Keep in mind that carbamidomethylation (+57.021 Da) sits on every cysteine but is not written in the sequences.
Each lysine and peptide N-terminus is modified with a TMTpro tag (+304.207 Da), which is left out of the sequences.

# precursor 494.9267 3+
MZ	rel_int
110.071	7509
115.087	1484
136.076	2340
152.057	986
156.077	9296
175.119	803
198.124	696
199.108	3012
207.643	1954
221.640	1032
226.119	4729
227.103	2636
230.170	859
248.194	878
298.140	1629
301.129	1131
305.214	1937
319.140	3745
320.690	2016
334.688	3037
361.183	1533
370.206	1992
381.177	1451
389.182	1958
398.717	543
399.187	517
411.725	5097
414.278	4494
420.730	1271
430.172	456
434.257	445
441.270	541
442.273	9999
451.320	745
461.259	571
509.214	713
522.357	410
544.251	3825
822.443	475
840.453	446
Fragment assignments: y1+ +H at 156.077, y2+ +Y at 319.140, y4+ +PQ at 544.251, b1+ +H at 442.273, b1++ at 221.640, b3++ +PE at 334.688, b4++ +A at 370.206, b5+ +T at 840.453, b5++ at 420.730, y2-H2O+ at 301.129, y3-NH3+ at 430.172, b5-H2O+ at 822.443, b5-H2O++ at 411.725, b6-H2O++ at 461.259, a1+ at 414.278, internal-PQ-CO at 198.124, internal-PE-CO at 199.108, internal-PQ at 226.119, internal-PE at 227.103, internal-PEA at 298.140, internal-PQY at 389.182, internal-PEAT at 399.187, Imm-H at 110.071, Imm-Y at 136.076, whole tag at 305.214
Top candidate: HPEATVPQYH, 99%
Mods: only the fixed ones
Elemental formula: C61[13C]7H100N16[15N]2O19
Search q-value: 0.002
Protein: Integrin alpha-7 (ITGA7, Q13683)
Organism: Homo sapiens

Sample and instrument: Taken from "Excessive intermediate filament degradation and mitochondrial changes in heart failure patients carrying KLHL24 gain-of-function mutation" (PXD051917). Organism: Homo sapiens. For digestion, trypsin was used. The fragmentation method was HCD, and the measurements were made on Orbitrap Exploris 480.